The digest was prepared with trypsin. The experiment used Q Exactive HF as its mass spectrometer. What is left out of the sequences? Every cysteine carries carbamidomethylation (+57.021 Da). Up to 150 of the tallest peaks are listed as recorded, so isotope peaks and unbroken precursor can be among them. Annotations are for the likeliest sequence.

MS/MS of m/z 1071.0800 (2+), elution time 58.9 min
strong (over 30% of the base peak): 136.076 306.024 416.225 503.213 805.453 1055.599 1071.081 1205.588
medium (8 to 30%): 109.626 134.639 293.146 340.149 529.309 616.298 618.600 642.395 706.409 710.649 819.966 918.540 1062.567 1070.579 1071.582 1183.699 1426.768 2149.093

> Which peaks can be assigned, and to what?
416.23 is y4+, 529.31 is y5+, 642.40 is y6+, 805.45 is y7+, 918.54 is y8+, 1055.60 is y9+, 1183.70 is y10+, 1426.77 is y12+, 819.97 is y14++, 340.15 is b3+, 503.21 is b4+, 616.30 is b5+, 1205.59 is b10-H2O+, 1062.57 is precursor-NH3++, 136.08 is imm Y

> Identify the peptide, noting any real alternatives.
(-17.03)-QVEYLVNEKHIYLLPSGR (prob. 90%)

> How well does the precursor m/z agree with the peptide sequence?
The theoretical m/z is 1071.0731, which gives an error of +6.4 ppm.

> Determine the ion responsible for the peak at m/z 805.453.
m/z 805.453 is due to y7+, that is, the last 7 residues (YLLPSGR), charge 1+.